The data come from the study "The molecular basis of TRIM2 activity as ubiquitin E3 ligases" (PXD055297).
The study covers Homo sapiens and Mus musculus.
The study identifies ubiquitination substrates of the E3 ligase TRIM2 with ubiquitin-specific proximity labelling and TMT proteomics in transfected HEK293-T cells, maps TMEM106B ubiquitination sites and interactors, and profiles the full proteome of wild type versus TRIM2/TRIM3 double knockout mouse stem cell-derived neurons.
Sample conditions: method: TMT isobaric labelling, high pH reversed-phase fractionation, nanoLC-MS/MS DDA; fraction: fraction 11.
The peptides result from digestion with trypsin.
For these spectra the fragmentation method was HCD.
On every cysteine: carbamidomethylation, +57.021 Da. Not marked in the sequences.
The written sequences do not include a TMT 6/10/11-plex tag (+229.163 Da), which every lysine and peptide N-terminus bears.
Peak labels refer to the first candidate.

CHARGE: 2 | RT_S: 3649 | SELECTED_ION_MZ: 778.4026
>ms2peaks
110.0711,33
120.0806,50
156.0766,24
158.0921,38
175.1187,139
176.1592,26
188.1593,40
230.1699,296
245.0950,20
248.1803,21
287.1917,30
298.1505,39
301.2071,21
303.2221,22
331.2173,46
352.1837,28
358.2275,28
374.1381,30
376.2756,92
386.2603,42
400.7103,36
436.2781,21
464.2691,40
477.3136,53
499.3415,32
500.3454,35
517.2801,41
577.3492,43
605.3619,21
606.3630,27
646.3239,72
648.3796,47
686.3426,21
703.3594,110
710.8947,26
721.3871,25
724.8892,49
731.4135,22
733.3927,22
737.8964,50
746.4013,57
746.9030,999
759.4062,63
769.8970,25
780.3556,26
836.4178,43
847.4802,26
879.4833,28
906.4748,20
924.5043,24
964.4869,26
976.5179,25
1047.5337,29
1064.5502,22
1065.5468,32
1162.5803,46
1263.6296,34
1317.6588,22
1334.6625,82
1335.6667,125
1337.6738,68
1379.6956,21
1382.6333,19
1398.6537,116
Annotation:
* 175.1187 = y1+ +R
* 331.2173 = b1+ +T
* 517.2801 = b3+ +GE
* 646.3239 = b4+ +E
* 759.4062 = b5+ +I
* 906.4748 = b6+ +F
* 1064.5502 = b8+ +GT
* 158.0921 = y1-NH3+
* 733.3927 = y7-CH4SO+
* 303.2221 = a1+
* 731.4135 = a5+
* 746.4013 = precursor-CH4SO++
* 120.0806 = immonium F
* 230.1699 = whole tag
Best hit: TGEEIFGTIGM(+15.99)R
P(correct): 90%
Modifications: oxidation on M11; Molecular formula: C64[13C]4H111N16[15N]O22S; Calculated monoisotopic mass: 1554.7915 Da; Matched intensity: 24%; Backbone bonds with an ion: 7 of 11; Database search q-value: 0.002; Precursor neutral mass: 1554.791 Da; Residues whose order the peaks leave open: G2-E3, G7-T8, I9-M11